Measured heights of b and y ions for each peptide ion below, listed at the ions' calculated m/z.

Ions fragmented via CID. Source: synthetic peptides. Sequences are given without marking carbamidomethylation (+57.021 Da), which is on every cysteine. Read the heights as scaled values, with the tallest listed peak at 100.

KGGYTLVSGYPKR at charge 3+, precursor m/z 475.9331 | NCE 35
136.074 2 immonium Y
175.119 4 y1
200.637 5 y3(2+)
282.169 6 y4(2+)
303.214 2 y2
310.674 9 b6(2+)
354.195 51 y6(2+)
360.208 2 b7(2+)
400.267 50 y3
403.724 26 b8(2+)
406.208 1 b4
432.235 1 b9(2+)
460.272 4 y8(2+)
507.256 7 b5
510.795 4 y9(2+)
563.330 13 y4
592.327 4 y10(2+)
620.340 93 b6
649.349 100 y12(2+)
707.383 78 y6
719.409 19 b7
806.441 16 b8
863.462 9 b9
919.536 2 y8
1026.526 2 b10

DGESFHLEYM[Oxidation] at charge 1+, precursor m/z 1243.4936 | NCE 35
571.243 2 y4
673.258 23 b6
708.302 15 y5
786.342 51 b7
855.371 5 y6
915.384 81 b8
942.403 10 y7
1071.445 2 y8
1078.448 100 b9
1128.467 31 y9

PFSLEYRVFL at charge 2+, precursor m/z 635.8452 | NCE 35
245.128 27 b2
279.170 21 y2
332.160 18 b3
378.239 2 y3
413.727 2 y6(2+)
445.245 5 b4
447.229 18 b7(2+)
470.269 2 y7(2+)
496.764 36 b8(2+)
513.785 16 y8(2+)
534.340 15 y4
570.298 100 b9(2+)
574.287 21 b5
587.319 10 y9(2+)
697.403 43 y5
737.350 6 b6
826.446 42 y6
893.452 13 b7
939.530 20 y7
992.520 38 b8
1026.562 83 y8
1139.588 9 b9
1173.630 10 y9

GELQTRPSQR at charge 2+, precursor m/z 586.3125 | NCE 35
175.119 3 y1
187.071 2 b2
300.155 3 b3
372.709 2 y6(2+)
428.214 3 b4
436.738 2 y7(2+)
487.262 29 y4
493.281 100 y8(2+)
499.257 2 b9(2+)
529.262 5 b5
557.802 1 y9(2+)
685.363 17 b6
869.448 2 b8
997.506 11 b9